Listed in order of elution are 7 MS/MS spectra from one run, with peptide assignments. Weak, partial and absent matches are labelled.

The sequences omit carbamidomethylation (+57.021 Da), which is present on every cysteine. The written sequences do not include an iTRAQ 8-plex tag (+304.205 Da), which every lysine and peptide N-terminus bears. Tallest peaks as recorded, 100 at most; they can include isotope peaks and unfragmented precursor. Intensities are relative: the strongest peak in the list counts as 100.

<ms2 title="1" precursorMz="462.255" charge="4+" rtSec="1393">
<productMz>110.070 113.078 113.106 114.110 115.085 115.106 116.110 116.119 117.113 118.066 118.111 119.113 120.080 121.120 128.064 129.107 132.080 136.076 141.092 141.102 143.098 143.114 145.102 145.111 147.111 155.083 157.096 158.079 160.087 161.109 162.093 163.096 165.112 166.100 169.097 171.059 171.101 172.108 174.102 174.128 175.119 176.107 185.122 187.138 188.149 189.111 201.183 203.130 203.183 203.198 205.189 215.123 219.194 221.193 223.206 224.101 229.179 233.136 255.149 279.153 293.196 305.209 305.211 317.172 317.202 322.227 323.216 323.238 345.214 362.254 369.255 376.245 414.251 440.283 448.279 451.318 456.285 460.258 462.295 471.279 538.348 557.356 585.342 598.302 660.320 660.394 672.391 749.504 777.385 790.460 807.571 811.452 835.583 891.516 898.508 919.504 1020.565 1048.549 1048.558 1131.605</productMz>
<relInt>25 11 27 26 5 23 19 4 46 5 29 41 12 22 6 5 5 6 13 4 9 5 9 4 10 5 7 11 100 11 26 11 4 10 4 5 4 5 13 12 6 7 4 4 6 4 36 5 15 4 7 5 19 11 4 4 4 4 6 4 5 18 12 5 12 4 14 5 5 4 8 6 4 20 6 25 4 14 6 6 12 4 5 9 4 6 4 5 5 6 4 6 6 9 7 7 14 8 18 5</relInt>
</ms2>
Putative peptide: LRDTEEM(+15.99)LSK
Chance of being right: 0.90
Marked peaks:
m/z 451.32: y1
m/z 538.35: y2
m/z 345.21: b3^2
m/z 790.46: b4
m/z 919.50: b5
m/z 460.26: b5^2
m/z 1048.56: b6
m/z 598.30: b7^2
m/z 672.39: b3-17
m/z 891.52: a5
m/z 305.21: tag ion
m/z 113.11: reporter
m/z 114.11: reporter
m/z 115.11: reporter
m/z 116.11: reporter
m/z 116.12: reporter
m/z 117.11: reporter
m/z 118.11: reporter
m/z 119.11: reporter
m/z 121.12: reporter

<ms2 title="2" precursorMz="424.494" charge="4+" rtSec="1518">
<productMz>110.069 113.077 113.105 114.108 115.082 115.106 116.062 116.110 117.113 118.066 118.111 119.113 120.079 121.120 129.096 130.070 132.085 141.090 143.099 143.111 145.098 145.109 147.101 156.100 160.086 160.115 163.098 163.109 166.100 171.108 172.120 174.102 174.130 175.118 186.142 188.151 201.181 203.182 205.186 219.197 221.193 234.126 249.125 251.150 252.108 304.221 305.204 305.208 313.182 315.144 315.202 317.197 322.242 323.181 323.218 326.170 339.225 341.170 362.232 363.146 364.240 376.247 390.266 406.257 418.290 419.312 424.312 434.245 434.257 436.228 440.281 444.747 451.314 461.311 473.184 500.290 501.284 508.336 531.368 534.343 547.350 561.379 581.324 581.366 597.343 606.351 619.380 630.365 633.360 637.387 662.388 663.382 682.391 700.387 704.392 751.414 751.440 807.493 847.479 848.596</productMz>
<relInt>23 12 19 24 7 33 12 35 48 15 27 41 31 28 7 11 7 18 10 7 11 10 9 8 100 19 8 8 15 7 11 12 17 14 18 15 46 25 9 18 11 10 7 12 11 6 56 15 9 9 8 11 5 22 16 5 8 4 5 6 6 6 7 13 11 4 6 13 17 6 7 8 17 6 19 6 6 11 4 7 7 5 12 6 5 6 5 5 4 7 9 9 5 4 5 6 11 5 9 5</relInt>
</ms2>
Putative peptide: EFLLHNEGK
Chance of being right: 0.90
Marked peaks:
m/z 451.31: y1
m/z 508.34: y2
m/z 637.39: y3
m/z 751.41: y4
m/z 444.75: y5^2
m/z 501.28: y6^2
m/z 434.26: b1
m/z 581.32: b2
m/z 807.49: b4
m/z 619.38: y3-18
m/z 436.23: y5-17^2
m/z 406.26: a1
m/z 110.07: Imm-H
m/z 113.11: reporter
m/z 114.11: reporter
m/z 115.11: reporter
m/z 116.11: reporter
m/z 117.11: reporter
m/z 118.11: reporter
m/z 119.11: reporter
m/z 121.12: reporter

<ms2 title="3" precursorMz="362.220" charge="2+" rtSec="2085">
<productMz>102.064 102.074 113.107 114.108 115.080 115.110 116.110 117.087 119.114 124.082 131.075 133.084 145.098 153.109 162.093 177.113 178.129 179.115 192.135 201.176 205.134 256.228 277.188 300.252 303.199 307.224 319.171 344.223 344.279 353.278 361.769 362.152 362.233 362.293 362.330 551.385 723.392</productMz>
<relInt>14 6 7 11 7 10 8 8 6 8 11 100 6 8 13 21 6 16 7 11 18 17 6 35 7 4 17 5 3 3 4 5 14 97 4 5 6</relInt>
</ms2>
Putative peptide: not identified

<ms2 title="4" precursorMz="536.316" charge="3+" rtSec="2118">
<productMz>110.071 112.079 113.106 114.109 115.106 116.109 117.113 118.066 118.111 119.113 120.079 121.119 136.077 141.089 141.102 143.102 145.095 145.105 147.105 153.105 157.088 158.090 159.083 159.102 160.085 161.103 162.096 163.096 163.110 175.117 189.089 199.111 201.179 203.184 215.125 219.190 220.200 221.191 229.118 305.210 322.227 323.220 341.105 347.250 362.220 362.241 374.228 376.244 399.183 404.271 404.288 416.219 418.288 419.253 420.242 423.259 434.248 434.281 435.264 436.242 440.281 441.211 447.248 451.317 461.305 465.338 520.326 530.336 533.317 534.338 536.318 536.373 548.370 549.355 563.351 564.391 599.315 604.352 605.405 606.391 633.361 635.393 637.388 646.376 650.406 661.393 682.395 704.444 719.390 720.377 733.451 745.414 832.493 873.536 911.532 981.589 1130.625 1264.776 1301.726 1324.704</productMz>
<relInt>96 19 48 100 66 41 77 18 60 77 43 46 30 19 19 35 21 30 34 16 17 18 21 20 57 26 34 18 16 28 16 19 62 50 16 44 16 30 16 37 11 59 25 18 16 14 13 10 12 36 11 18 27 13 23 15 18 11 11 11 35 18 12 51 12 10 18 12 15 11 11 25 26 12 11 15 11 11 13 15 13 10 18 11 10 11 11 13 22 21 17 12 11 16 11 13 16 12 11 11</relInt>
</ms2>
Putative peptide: unknown

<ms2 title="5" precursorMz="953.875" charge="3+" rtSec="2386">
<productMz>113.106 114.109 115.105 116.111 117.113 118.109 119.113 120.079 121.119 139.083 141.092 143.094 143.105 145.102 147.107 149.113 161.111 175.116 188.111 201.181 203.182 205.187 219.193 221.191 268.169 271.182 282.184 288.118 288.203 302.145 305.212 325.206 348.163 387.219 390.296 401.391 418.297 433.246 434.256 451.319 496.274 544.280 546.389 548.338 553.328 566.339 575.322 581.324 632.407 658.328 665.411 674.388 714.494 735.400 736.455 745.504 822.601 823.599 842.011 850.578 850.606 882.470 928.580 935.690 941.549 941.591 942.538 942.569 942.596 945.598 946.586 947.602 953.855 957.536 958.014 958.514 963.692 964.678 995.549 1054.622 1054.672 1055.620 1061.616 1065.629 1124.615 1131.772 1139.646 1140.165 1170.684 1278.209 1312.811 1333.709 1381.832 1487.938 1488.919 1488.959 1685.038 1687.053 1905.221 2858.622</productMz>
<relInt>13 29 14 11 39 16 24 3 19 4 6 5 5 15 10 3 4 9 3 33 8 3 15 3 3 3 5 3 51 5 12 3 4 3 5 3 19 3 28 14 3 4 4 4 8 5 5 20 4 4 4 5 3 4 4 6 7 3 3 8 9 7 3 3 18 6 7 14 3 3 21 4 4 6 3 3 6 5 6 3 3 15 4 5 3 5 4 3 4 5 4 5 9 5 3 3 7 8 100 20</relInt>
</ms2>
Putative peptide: EFPGFLENQKDPLAVDK
Chance of being right: 0.99
Marked peaks:
m/z 451.32: y1
m/z 566.34: y2
m/z 665.41: y3
m/z 736.46: y4
m/z 946.59: y6
m/z 1061.62: y7
m/z 1140.17: y15^2
m/z 434.26: b1
m/z 581.32: b2
m/z 735.40: b4
m/z 882.47: b5
m/z 995.55: b6
m/z 1124.62: b7
m/z 548.34: y2-18
m/z 928.58: y6-18
m/z 553.33: a2
m/z 305.21: tag ion
m/z 113.11: reporter
m/z 114.11: reporter
m/z 115.11: reporter
m/z 116.11: reporter
m/z 117.11: reporter
m/z 118.11: reporter
m/z 119.11: reporter
m/z 121.12: reporter

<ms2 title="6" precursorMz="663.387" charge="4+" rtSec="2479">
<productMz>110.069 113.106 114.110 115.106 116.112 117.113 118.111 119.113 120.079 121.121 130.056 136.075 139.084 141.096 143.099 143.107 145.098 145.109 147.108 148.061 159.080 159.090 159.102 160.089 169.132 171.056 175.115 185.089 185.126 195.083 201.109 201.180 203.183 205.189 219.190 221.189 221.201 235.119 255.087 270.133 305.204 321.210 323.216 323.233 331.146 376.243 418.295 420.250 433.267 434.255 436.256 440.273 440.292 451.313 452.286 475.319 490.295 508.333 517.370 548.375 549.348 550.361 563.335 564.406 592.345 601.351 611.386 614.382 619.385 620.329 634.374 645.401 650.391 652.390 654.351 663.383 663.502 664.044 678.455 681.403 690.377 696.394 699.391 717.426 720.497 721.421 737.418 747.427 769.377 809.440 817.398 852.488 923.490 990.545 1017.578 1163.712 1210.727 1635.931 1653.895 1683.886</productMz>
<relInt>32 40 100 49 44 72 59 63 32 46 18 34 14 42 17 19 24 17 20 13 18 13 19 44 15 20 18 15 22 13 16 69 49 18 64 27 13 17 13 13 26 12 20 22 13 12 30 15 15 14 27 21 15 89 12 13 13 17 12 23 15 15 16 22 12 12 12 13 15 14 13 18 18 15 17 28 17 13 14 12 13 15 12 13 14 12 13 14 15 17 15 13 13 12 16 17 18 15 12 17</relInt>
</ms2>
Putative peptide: MLTADSFDKAELGVLK
Chance of being right: 0.90
Marked peaks:
m/z 451.31: y1
m/z 564.41: y2
m/z 720.50: y4
m/z 436.26: b1
m/z 549.35: b2
m/z 650.39: b3
m/z 721.42: b4
m/z 923.49: b6
m/z 809.44: b9^2
m/z 508.33: y7-18^2
m/z 113.11: reporter
m/z 114.11: reporter
m/z 115.11: reporter
m/z 116.11: reporter
m/z 117.11: reporter
m/z 118.11: reporter
m/z 119.11: reporter
m/z 121.12: reporter

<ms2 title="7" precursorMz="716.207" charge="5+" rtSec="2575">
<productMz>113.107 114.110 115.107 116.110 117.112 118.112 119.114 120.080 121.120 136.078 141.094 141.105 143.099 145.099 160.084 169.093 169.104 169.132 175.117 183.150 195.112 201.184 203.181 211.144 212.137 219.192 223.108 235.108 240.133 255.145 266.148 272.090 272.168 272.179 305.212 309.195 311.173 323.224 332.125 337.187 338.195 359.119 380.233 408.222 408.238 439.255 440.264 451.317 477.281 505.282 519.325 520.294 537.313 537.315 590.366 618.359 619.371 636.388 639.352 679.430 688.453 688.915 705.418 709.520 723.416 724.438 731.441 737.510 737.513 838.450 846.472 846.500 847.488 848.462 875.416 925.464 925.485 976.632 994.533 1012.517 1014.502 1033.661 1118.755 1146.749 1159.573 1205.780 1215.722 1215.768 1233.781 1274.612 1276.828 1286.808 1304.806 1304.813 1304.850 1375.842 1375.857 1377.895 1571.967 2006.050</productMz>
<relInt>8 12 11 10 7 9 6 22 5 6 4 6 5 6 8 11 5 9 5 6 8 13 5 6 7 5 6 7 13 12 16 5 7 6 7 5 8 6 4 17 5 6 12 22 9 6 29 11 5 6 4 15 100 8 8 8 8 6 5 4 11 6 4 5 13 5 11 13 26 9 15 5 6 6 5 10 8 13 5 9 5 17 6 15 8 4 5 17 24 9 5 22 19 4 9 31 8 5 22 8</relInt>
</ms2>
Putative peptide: no reliable match

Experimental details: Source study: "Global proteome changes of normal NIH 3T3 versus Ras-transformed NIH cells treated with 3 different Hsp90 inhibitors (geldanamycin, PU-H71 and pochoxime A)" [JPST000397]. The sample originates from Mus musculus. The proteins underwent trypsin digestion. Source instrument: TripleTOF 5600.